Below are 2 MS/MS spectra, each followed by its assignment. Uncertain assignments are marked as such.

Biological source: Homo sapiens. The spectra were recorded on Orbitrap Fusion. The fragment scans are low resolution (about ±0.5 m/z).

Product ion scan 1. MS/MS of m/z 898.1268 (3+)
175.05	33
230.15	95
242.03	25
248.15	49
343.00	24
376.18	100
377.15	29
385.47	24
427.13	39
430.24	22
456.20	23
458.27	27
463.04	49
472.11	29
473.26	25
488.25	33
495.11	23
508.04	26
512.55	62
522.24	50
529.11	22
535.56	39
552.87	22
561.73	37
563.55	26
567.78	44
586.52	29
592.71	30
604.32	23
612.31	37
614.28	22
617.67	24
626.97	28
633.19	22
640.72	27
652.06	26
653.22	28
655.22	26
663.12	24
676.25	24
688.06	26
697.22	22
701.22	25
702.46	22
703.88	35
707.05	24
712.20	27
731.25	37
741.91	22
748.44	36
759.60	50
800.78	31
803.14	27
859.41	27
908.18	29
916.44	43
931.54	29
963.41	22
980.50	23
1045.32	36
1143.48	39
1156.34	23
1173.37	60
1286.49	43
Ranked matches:
  (tmt)-RTS(ph)AQVAVFHLQEIAEDELAR [0.50]
  (tmt)-RT(ph)SAQVAVFHLQEIAEDELAR [0.45]
Taxon: Homo sapiens
Fragment assignments for the first candidate:
y1	175.05
b5 2+	427.13
y4	488.25
b7 2+ or b8-H3PO4 2+	512.55
b8 2+	561.73
b9-H3PO4 2+	586.52
y16 3+	614.28
a4 or b16 3+	697.22
b10 2+	703.88
y12 2+	712.20
y7	803.14
y8	916.44
y9	1045.32
y10	1173.37
y11	1286.49

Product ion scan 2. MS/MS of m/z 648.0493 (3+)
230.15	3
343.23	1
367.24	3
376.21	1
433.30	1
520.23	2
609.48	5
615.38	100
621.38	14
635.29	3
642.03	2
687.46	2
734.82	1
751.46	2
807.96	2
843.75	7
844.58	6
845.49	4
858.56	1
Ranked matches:
  (tmt)-LQGSGVSLAS(ph)K(tmt)K(tmt) [0.70]
  (tmt)-LQGSGVS(ph)LASK(tmt)K(tmt) [0.15]
  (tmt)-LQGS(ph)GVSLASK(tmt)K(tmt) [0.10]
Taxon: Homo sapiens
Fragment assignments for the first candidate:
b1	343.23
y2 2+	367.24
y11-H3PO4 2+	751.46
b7	858.56